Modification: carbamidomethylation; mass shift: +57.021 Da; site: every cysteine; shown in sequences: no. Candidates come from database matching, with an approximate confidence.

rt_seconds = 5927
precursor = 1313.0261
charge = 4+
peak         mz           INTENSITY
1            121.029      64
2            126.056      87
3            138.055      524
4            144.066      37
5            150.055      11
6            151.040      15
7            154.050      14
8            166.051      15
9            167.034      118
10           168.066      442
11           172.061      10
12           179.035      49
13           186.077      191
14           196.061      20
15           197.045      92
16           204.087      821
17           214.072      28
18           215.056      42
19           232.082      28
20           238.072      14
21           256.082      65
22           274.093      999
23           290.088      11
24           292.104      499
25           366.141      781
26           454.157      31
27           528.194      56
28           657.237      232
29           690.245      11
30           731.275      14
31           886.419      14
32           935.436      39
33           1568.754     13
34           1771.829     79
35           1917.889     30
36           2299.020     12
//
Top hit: unassigned

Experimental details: The sample analysed here came from Homo sapiens. Experimental condition: strain: A375 melanoma cell line; material: cells; extract: streptavidin enrichment of biotinylated proteins. Digestion enzyme: trypsin. Acquired on Q Exactive with HCD.